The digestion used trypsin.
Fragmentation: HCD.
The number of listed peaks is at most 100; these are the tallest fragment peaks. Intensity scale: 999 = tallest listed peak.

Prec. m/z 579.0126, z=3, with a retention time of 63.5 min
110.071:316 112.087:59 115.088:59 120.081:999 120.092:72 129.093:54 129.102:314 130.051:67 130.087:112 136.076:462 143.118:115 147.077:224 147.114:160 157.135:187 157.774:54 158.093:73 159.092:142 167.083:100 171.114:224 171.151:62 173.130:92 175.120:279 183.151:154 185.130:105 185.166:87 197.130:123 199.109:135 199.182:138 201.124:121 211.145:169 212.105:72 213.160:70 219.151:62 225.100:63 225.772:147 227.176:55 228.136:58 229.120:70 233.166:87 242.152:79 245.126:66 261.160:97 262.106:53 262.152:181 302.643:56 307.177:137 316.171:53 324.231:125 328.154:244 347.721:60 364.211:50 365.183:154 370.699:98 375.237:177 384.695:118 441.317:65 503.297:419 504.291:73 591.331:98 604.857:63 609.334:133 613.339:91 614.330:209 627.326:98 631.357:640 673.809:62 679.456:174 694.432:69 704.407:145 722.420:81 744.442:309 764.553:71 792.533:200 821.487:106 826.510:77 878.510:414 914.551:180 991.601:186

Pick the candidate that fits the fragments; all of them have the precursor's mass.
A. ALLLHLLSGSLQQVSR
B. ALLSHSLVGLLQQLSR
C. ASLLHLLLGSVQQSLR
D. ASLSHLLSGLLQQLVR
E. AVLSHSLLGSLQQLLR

B. Series b and y, matched ions: 3 for A, 13 for B, 4 for C, 3 for D and 5 for E.

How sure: 0.99
Assignments:
imm(H) 110.071
imm(R-NH3) 112.087
a2 157.135
y1-NH3 158.093
y1 175.120
b2 185.130
y2-NH3 245.126
y2 262.152
y5-H2O++ 307.177
y6-NH3++ 364.211
y3 375.237
y4 503.297
b5-H2O 504.291
b6-H2O 591.331
b6 609.334
y5-H2O 613.339
y5-NH3 614.330
y5 631.357
a7 694.432
b7-H2O 704.407
b7 722.420
y6 744.442
b8 821.487
b9 878.510
y8 914.551
b10 991.601